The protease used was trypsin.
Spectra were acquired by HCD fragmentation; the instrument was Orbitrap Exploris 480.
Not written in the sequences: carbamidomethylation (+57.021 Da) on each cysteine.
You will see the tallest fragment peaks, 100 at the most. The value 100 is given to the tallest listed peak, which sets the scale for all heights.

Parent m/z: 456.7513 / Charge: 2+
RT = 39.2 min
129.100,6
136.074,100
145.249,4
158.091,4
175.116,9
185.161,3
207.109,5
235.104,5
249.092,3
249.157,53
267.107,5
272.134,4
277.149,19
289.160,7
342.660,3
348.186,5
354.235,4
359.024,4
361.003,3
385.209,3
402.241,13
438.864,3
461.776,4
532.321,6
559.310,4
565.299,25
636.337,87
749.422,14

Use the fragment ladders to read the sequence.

Since the precursor at m/z 456.7513 has charge 2+, its neutral mass is 911.488 Da.

y ladder, starting at 19.018 for water plus a proton, read from the C-terminus:
y1 175.116: +156.098 = R
y 289.160: +114.044 = a mass that would fit N, or G + G
y 402.241: +113.081 = L/I
y 565.299: +163.058 = Y
y 636.337: +71.038 = A
y 749.422: +113.085 = L/I
Going from the last y ion to the whole peptide (MH+): 163.07 = Y

b ladder, read from the N-terminal end, beginning with a proton (1.007):
b2 277.149: +276.142 = a gap that could be L/I + Y
b3 348.186: +71.037 = A

The steps fix YLAYL{114.044}R, where a mass stands for residues that they leave open. L stands for leucine or isoleucine, which have the same mass.

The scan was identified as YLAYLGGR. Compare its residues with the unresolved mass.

The gap of 114.044 is GG, calculated 114.043.
The peptide's calculated mass is 911.487 Da.

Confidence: 99%
Peaks accounted for: 175.12 y_1+ +R, 289.16 y_3+ +GG, 402.24 y_4+ +L, 565.30 y_5+ +Y, 636.34 y_6+ +A, 749.42 y_7+ +L, 277.15 b_2+ +YL, 348.19 b_3+ +A, 158.09 y_1-NH3+, 272.13 y_3-NH3+, 385.21 y_4-NH3+, 249.16 a_2+, 207.11 int AY-CO, 235.10 int AY, 136.07 immonium Y